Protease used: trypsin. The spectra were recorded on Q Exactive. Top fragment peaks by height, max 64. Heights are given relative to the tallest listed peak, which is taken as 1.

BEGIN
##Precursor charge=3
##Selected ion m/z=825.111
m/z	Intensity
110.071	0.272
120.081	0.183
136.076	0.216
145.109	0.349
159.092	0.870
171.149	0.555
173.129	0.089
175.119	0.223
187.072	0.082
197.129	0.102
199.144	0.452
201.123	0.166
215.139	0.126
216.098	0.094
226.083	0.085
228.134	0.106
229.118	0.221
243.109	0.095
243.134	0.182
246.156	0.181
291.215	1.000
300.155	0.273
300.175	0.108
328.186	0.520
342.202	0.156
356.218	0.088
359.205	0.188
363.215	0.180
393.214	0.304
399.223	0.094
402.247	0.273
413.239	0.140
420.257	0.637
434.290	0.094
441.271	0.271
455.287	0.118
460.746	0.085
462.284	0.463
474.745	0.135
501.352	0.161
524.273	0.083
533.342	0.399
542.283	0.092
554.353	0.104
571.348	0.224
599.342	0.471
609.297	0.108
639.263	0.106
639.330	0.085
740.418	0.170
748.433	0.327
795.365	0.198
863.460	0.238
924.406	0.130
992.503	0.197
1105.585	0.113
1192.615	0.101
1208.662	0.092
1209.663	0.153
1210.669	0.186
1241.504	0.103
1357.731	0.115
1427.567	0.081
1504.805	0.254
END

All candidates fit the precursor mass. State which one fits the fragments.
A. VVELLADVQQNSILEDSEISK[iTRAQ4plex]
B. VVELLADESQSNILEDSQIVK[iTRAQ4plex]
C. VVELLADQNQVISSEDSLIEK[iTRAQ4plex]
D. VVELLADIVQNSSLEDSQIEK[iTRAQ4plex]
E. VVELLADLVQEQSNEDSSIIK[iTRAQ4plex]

The answer is D. How many b and y ions match? 7 for A, 6 for B, 9 for C, 13 for D and 7 for E.

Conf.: high, 99%
Fragment annotation: 145.109 intact tag, 171.149 a(2), 199.144 b(2), 291.215 y(1), 300.155 int LAD, 328.186 b(3), 342.202 int VEL, 356.218 int ELL, 399.223 int ADIV, 402.247 y(2)-H2O, 413.239 int LLAD, 420.257 y(2), 441.271 b(4), 455.287 int VELL, 533.342 y(3), 554.353 b(5), 740.418 b(7), 748.433 y(5), 863.460 y(6), 992.503 y(7), 1105.585 y(8), 1192.615 y(9)